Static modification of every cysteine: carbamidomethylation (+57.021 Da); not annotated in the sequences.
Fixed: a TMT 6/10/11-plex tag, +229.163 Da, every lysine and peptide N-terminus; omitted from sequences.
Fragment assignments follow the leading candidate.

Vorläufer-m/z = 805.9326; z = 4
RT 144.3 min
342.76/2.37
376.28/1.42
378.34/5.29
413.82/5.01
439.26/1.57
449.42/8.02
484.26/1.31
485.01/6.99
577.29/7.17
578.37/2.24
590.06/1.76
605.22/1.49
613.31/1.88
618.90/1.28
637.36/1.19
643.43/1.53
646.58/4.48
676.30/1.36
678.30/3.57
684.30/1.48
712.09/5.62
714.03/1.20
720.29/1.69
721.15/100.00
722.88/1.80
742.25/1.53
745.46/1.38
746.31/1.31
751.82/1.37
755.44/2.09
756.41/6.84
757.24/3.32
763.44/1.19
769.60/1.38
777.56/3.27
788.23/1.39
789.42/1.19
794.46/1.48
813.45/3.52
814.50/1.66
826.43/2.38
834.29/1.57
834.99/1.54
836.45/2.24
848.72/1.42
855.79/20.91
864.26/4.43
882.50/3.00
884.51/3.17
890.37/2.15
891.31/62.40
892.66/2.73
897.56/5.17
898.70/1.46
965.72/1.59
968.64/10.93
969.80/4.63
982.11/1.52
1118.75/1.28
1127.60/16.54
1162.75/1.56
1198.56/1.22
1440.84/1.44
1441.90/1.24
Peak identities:
- y5, 577.29
- y6 +T, 678.30
- y8 +SA, 836.45
- y15++, 721.15
- y16++ +A, 756.41
- b6++, 342.76
- b7 +A, 755.44
- b8 +A, 826.43
- b8++, 413.82
- b9 +A, 897.56
- b9++, 449.42
- b10 +A, 968.64
- b17++, 855.79
- b18++ +A, 891.31
- y5 isotope, 578.37
- b9 isotope, 898.70
- b10 isotope, 969.80
Call: GPSAAAAAAAPLIDFGVAPPGGPAQSATPGTFR
Estimated confidence: strong, 90%
Mods: only the fixed ones
Explained intensity: 69%
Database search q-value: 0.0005
Source protein: SPFH domain/Band 7 family protein (PAPYR_3685, A0ABQ8UNB1)
Residues: 346-378
Taxon: Paratrimastix pyriformis
Measured neutral mass: 3219.701 Da
Residues whose order the peaks leave open: G1-A6, P11-V17, P19-Q25, S26-A27, P29-R33

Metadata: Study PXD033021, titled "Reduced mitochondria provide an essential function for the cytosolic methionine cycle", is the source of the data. organism=Paratrimastix pyriformis. Sample conditions: material: cells; tmt channels: differential centrifugation subcellular fractions (LOPIT). Digestion: trypsin. The measurements used Orbitrap Fusion as the mass spectrometer and CID for fragmentation. Fragment m/z values are accurate only to about 0.5.